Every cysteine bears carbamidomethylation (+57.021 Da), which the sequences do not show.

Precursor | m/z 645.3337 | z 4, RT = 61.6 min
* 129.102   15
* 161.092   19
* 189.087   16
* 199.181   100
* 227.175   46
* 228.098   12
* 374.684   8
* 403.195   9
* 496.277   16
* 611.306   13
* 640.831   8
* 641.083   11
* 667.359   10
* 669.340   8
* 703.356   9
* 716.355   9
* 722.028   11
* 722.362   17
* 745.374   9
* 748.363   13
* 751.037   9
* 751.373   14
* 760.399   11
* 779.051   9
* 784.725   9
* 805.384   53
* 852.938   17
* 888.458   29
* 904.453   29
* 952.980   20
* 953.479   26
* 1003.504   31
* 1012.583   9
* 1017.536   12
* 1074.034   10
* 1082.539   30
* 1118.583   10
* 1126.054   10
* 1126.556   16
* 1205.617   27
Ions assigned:
  496.277 y4
  611.306 y5
  748.363 y6
  374.684 y6(2+)
  805.384 y7
  403.195 y7(2+)
  904.453 y8
  1017.536 y9
  1118.583 y10
  1205.617 y11
  667.359 y12(2+)
  760.399 y13(2+)
  852.938 y15(2+)
  888.458 y16(2+)
  952.980 y17(2+)
  1003.504 y18(2+)
  669.340 y18(3+)
  1082.539 y20(2+)
  722.028 y20(3+)
  1126.054 y21(2+)
  751.037 y21(3+)
  784.725 y22(3+)
  227.175 b2
  129.102 y1-H2O
  1074.034 y20-NH3(2+)
  722.362 b14-NH3(2+)
  199.181 a2
  640.831 precursor-H2O(4+)
  641.083 precursor-NH3(4+)
  161.092 internal TS-CO
  189.087 internal TS
  751.373 y21(3+) M+1
  953.479 y17(2+) M+1
  1126.556 y21(2+) M+1
Interpretation: LLTSGTTEANAWKSTLVGHDTFTK
Reliability: 99%
Modifications: none
Formula: C114H180N30O38
Share of listed intensity explained: 92%
Backbone bonds with an ion: 17 of 23
Precursor neutral mass: 2577.306 Da
Peptide ends: one end was not made by the enzyme
Residues whose order the peaks leave open: G5-T6, N10-A11, T21-K24

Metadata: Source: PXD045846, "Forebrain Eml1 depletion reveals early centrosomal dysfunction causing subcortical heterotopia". The biological source of the sample is Mus musculus. The study maps the proximity interactome of EML1, a gene linked to subcortical heterotopia, and how it changes with the heterotopia-associated T243A mutation. Neuro2A cells expressing BioID-tagged wild-type EML1 or EML1 T243A, or untransfected control cells, were labelled with biotin, and biotinylated proteins were enriched on streptavidin and identified by LC-MS/MS in three independent sets. Digestion: trypsin. Spectra were acquired by HCD fragmentation; the instrument was Q Exactive.